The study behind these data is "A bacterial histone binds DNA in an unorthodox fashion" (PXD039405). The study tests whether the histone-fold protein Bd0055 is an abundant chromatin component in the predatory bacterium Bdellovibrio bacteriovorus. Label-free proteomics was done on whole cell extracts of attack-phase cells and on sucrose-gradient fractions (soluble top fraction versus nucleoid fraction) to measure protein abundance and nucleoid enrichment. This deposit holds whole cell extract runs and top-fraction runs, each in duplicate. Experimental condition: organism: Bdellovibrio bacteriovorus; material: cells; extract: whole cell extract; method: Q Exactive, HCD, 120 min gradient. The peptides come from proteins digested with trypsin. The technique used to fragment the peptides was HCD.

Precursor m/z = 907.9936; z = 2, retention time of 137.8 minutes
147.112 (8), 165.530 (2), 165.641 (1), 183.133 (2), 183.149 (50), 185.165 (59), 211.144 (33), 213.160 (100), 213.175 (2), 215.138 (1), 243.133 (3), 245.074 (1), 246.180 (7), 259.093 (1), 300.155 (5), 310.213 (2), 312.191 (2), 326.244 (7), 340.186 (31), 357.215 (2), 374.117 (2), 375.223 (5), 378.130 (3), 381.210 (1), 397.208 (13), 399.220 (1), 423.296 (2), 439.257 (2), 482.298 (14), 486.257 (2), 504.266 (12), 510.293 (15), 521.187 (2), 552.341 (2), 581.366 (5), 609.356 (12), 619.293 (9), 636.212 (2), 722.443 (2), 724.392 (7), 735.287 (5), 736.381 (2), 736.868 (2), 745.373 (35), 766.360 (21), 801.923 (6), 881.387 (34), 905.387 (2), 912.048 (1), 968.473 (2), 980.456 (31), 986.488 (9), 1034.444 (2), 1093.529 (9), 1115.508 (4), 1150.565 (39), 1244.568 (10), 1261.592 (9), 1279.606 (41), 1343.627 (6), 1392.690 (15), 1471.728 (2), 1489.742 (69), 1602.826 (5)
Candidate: VIIPLEGLVDFDEEVK
Probability: 99%
Modified residues: none
Elemental formula: C84H135N17O27
Monoisotopic mass: 1813.9713 Da
Precursor error: +0.7 ppm
Backbone bonds with an ion: 14 of 15
Protein match: Valine--tRNA ligase (valS, Q6MQK8)
Protein positions: 820-835
Precursor neutral mass: 1813.973 Da
Peak assignments: b2 at 213.160, y13 at 1489.742, a2 at 185.165, internal-IP-CO at 183.149, y11 at 1279.606, y10 at 1150.565, y13^2+ at 745.373, y7 at 881.387, internal-IP at 211.144, y8 at 980.456, internal-PLE at 340.186, y6 at 766.360, y12 at 1392.690, internal-PLEGL at 510.293, internal-PLEG at 397.208, internal-PLEGLV at 609.356, y4 at 504.266, y11-H2O at 1261.592, y5 at 619.293, y1 at 147.112, y2 at 246.180, b3 at 326.244, y14^2+ at 801.923, y3 at 375.223, internal-LEG at 300.155, y14 at 1602.826, internal-DFD at 378.130, internal-LE at 243.133, y13-H2O at 1471.728, internal-FDEE at 521.187, y3-H2O at 357.215, internal-DEE at 374.117, b4 at 423.296, y4-H2O at 486.257, b7 at 722.443, y13-NH3^2+ at 736.868, internal-DE at 245.074, internal-LE-CO at 215.138, internal-EE at 259.093